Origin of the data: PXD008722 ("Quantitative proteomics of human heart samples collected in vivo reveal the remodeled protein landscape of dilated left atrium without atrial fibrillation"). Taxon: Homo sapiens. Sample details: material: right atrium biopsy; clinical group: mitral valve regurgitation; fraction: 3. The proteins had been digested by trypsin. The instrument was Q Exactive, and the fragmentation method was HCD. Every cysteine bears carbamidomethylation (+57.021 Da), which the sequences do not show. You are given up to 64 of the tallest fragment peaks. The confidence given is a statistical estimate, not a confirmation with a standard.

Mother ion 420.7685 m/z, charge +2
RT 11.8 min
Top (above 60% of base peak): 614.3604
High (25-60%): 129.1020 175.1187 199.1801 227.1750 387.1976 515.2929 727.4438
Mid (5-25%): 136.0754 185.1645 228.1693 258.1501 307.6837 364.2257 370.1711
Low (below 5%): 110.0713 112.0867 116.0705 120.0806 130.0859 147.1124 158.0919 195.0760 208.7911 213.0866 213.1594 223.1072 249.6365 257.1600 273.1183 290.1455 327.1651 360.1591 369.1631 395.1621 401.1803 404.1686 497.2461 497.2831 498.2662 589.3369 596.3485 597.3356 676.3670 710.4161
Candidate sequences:
#1 ILVKPDR 99%
Modifications: none
Formula: C38H69N11O10
Matched intensity: 80%
Bonds covered: 6 of 6
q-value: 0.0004
Organism: Homo sapiens
Assignments:
* 614.3604 = y5+
* 387.1976 = y3+
* 199.1801 = a2+
* 515.2929 = y4+
* 227.1750 = b2+
* 175.1187 = y1+
* 727.4438 = y6+
* 364.2257 = y6++
* 185.1645 = int. LV-CO
* 370.1711 = y3-NH3+
* 258.1501 = y4++
* 307.6837 = y5++
* 228.1693 = int. VK
* 213.1594 = int. LV
* 597.3356 = y5-NH3+
* 249.6365 = y4-NH3++
* 498.2662 = y4-NH3+
* 112.0867 = immonium R-NH3
* 497.2831 = y4-H2O+
* 158.0919 = y1-NH3+
* 213.0866 = int. PD
* 273.1183 = y2-NH3+
* 596.3485 = y5-H2O+
* 290.1455 = y2+
* 710.4161 = y6-NH3+